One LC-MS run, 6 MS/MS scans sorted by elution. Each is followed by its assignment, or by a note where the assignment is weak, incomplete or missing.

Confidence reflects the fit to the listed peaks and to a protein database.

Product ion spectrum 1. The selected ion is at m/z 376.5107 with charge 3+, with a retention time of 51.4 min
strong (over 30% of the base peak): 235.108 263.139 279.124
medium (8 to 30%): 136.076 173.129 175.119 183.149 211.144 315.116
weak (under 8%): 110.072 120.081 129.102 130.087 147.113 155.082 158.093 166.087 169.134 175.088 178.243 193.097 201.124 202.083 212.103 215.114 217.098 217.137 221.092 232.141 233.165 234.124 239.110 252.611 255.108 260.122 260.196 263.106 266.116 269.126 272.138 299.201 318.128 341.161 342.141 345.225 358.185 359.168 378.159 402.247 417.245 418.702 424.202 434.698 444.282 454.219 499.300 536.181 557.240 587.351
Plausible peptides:
1. GYAALDPGLGR + a calcium ion in place of two protons (+37.947 Da) (site open), probability 90%
Peaks accounted for: Y immonium = 136.076; y1 = 175.119; y5 = 499.300; y4 = 402.247; a2 = 193.097; y9++ = 454.219; y1-NH3 = 158.093; y2 = 232.141; y8++ = 418.702; y2-NH3 = 215.114; b2 = 221.092; y3 = 345.225; y6-NH3++ = 318.128

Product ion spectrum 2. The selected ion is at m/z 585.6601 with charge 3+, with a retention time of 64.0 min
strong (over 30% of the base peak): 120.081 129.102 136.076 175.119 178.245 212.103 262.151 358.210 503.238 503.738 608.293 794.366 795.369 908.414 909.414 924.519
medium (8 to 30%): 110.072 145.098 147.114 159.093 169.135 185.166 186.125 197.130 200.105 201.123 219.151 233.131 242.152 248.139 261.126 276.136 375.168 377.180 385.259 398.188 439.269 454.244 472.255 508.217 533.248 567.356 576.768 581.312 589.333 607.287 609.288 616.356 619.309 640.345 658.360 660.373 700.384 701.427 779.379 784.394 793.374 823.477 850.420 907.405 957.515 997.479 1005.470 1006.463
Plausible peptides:
1. AQLQLAQNNLAATEIR via the M+1 peak, probability 40%
2. something else, probability 60%
Peaks accounted for: y1 = 175.119; y6 = 660.373; y5 = 589.333; b2 = 200.105

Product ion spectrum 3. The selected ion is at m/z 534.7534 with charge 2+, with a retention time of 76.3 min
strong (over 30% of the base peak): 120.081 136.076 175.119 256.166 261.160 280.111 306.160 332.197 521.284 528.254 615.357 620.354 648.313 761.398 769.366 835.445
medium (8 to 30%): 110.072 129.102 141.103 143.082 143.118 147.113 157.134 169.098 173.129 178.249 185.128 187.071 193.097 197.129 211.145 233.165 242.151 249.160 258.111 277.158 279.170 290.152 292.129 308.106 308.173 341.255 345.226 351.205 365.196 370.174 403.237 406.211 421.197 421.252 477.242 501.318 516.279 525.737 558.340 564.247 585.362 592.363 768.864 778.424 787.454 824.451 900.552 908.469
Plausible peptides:
1. C[Carbamidomethyl]FLNLDMR, probability 99%
PTMs: carbamidomethylation on C1
Peaks accounted for: F immonium = 120.081; a2 = 280.111; y6 = 761.398; y2 = 306.160; y1 = 175.119; b5 = 648.313; b2 = 308.106; b3 = 421.197; y7 = 908.469

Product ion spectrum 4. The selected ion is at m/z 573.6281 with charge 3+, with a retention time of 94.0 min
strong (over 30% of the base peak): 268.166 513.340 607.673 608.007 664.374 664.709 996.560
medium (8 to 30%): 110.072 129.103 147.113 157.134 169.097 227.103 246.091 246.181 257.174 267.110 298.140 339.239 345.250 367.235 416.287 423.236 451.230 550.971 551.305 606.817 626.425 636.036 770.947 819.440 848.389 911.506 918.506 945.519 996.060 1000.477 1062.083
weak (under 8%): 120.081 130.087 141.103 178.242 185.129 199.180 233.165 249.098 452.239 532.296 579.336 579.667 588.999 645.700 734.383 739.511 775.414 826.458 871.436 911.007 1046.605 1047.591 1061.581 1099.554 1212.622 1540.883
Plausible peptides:
1. MNFILVEHMDEVLK via the M+1 peak, probability 90%
PTMs: none
Peaks accounted for: y1-H2O = 129.103; y1 = 147.113; y10++ = 606.817; H immonium = 110.072; b2 = 246.091; y8 = 1000.477; y9 = 1099.554; y6 = 734.383; y1-NH3 = 130.087; y7 = 871.436; F immonium = 120.081; y10 = 1212.622

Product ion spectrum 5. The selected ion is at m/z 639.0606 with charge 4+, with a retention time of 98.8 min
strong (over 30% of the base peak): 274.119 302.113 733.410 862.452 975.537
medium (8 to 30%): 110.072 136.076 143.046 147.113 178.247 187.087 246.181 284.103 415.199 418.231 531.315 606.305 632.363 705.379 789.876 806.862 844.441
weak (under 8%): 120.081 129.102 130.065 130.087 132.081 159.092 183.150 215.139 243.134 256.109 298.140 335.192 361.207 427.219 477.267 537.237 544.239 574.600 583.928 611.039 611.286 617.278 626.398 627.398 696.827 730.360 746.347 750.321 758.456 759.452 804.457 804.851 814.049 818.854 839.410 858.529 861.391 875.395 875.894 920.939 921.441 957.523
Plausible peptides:
1. LPSDQTAYVSVDALNHVVEAATSK, carrying a calcium ion in place of two protons (+37.947 Da) at an undetermined site, probability 75%
2. something else, probability 25%
Peaks accounted for: y7 = 705.379; y15++ = 789.876; Y immonium = 136.076; H immonium = 110.072; y6 = 606.305; y1 = 147.113; y1-H2O = 129.102; b16++ 13C = 875.894; y16++ = 839.410; y5 = 477.267; y17++ 13C = 921.441; y8 = 804.457; a2 = 183.150; y1-NH3 = 130.087; y23+++ = 814.049; b16++ = 875.395; y3-H2O++ = 159.092; y13++ = 696.827; y17++ = 920.939; y3 = 335.192

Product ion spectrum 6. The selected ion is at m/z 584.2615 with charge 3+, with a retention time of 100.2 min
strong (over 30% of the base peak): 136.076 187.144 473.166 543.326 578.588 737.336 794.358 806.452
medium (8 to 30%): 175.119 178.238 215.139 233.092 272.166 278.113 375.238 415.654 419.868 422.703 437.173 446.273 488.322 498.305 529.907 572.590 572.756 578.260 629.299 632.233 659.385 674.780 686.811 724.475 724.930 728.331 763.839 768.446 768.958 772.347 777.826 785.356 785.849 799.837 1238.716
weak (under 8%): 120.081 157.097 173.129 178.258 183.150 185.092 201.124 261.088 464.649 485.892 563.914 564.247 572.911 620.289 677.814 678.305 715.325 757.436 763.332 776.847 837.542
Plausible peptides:
1. YNTDLANDFGNLLSR with a calcium ion in place of two protons (+37.947 Da) (unlocalised), probability 90%
Peaks accounted for: Y immonium = 136.076; precursor-NH3+++ = 578.588; y13++ = 737.336; y14++ = 794.358; y7 = 806.452; y11++ = 629.299; y6 = 659.385; y12++ = 686.811; precursor-H2O+++ = 578.260; y1 = 175.119; b2 = 278.113; y14-NH3++ = 785.849; y13-H2O++ = 728.331; y10++ = 572.756; y14-H2O++ = 785.356; y3 = 375.238; y4 = 488.322; y14+++ = 529.907; y11-H2O++ = 620.289; F immonium = 120.081; b6 = 678.305; b2-NH3 = 261.088; int(LS-CO) = 173.129; y10-NH3++ = 564.247; y12-H2O++ = 677.814; int(LS) = 201.124

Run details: Sampled organism(s): Moorella thermoacetica ATCC 39073. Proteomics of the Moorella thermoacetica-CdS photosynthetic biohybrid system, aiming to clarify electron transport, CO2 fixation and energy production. Sample conditions: strain: ATCC 39073. Proteins were digested with trypsin. Recorded with HCD fragmentation (instrument: Orbitrap Fusion Lumos).